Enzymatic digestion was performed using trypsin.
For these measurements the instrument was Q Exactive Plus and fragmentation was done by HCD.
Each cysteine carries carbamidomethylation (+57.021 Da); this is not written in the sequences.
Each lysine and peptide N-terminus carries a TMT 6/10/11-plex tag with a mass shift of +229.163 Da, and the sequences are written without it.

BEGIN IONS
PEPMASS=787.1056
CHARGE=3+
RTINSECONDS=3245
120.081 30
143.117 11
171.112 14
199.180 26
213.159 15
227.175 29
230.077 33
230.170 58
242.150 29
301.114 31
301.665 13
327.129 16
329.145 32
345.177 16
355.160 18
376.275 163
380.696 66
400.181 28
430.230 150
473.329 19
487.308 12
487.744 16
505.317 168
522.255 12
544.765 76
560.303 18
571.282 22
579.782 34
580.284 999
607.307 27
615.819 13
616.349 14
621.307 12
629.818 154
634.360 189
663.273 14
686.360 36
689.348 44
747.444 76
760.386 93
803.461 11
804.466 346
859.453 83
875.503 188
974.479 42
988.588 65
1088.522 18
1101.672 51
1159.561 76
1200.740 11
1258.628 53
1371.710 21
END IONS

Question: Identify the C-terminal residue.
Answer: Residue: lysine (K).

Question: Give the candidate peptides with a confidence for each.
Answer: MAQEAVDNAVLIAGLEEK (0.99)

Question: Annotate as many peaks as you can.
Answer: 804.466 is y5 | 634.360 is y3 | 875.503 is y6 | 505.317 is y2 | 376.275 is y1 | 760.386 is b5 | 859.453 is b6 | 1159.561 is b9 | 747.444 is y4 | 988.588 is y7 | 230.170 is intact tag | 1258.628 is b10 | 1101.672 is y8 | 689.348 is b4 | 974.479 is b7 | 230.077 is internal DN | 329.145 is internal AQE | 301.114 is internal DNA | 227.175 is internal LI | 242.150 is internal IAG | 400.181 is internal AQEA | 199.180 is internal LI-CO | 1371.710 is b11 | 560.303 is b3 | 1088.522 is b8 | 213.159 is internal VL | 616.349 is y3-H2O | 171.112 is internal AV | 487.308 is y2-H2O | 143.117 is internal AV-CO | 1200.740 is y9